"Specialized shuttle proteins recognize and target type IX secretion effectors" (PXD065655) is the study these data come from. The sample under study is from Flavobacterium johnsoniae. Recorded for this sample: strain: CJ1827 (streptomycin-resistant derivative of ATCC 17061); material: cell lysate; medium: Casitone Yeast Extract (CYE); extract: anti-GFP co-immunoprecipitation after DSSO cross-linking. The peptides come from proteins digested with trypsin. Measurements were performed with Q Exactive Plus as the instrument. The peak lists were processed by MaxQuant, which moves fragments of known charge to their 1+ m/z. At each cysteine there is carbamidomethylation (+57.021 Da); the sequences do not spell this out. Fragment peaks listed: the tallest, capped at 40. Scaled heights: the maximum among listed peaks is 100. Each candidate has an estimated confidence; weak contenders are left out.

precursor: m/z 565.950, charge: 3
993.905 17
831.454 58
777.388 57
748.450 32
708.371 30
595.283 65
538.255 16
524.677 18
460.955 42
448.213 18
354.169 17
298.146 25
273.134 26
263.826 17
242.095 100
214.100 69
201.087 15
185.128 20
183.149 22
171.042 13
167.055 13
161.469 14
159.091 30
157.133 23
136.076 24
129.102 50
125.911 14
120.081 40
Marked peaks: 595.283 y5, 120.081 F immonium, 708.371 y6, 298.146 y5(2+), 448.213 y4
Suggested sequence: EKGNLVM(ox)AEIFGESR [uncertain, 60%]